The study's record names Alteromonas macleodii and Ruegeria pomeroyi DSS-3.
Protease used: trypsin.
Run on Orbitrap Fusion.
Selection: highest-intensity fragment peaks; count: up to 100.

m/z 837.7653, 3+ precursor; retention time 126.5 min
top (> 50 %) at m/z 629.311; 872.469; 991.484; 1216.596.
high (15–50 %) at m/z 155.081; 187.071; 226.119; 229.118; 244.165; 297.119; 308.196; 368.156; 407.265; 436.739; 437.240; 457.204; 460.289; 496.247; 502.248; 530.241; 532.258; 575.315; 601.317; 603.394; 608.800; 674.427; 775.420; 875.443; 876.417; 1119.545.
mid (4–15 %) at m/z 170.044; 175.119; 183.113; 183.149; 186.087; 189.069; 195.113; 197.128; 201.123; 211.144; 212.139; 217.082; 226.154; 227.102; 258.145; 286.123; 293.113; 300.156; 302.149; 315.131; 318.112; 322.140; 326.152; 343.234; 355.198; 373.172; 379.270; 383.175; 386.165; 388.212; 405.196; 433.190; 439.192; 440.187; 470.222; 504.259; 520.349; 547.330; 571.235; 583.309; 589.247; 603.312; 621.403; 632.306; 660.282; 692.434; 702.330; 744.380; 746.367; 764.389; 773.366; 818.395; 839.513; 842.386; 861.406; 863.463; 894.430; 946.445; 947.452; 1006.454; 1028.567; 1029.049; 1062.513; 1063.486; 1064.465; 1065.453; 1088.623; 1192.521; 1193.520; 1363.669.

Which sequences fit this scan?
EGQAAPPLVLTAFPGAPGFDDATLR
Probability correct: 99%

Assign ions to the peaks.
175.12 -> y1, 187.07 -> b2, 226.12 -> int. PGA, 297.12 -> b3-H2O, 302.15 -> int. FPG, 308.20 -> int. PPL, 315.13 -> b3, 368.16 -> b4-H2O, 386.17 -> b4, 407.27 -> int. PPLV, 439.19 -> b5-H2O, 457.20 -> b5, 460.29 -> y4, 496.25 -> y9++, 520.35 -> int. PPLVL, 575.32 -> y5, 608.80 -> y12++, 764.39 -> b8, 863.46 -> b9, 876.42 -> y8-H2O, 894.43 -> y8, 991.48 -> y9, 1062.51 -> y10, 1119.55 -> y11, 1216.60 -> y12, 1363.67 -> y13

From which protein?
Periplasmic protein thiol:disulfide oxidoreductases, DsbE subfamily (SPO2314, Q5LR18, Ruegeria pomeroyi), residues 39 to 63.

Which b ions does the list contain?
b2, b3, b4, b5, b8 and b9.

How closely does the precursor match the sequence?
Calculated m/z: 837.7675; error: -2.6 ppm.